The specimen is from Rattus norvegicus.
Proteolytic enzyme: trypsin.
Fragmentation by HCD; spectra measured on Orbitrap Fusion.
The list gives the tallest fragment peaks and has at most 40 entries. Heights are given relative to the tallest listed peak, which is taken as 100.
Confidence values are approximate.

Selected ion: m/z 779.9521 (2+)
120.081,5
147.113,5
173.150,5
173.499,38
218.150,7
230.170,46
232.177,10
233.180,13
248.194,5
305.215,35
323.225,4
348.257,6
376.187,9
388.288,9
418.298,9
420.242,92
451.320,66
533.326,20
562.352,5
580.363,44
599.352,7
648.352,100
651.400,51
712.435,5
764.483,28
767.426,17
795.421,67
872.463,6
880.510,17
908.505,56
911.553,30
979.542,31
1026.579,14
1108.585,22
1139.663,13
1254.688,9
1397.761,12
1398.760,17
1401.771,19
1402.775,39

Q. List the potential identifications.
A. (tmtpro)-DIDFLAEK(tmtpro), confident

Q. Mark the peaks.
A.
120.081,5 imm(F)
147.113,5 ?
173.150,5 ?
173.499,38 ?
218.150,7 ?
230.170,46 ?
232.177,10 ?
233.180,13 ?
248.194,5 ?
305.215,35 whole tag
323.225,4 ?
348.257,6 ?
376.187,9 internal IDF
388.288,9 ?
418.298,9 ?
420.242,92 b1
451.320,66 y1
533.326,20 b2
562.352,5 y2-H2O
580.363,44 y2
599.352,7 ?
648.352,100 b3
651.400,51 y3
712.435,5 ?
764.483,28 y4
767.426,17 a4
795.421,67 b4
872.463,6 ?
880.510,17 a5
908.505,56 b5
911.553,30 y5
979.542,31 b6
1026.579,14 y6
1108.585,22 b7
1139.663,13 y7
1254.688,9 ?
1397.761,12 ?
1398.760,17 ?
1401.771,19 ?
1402.775,39 ?

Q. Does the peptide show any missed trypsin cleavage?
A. Missed cleavages: none.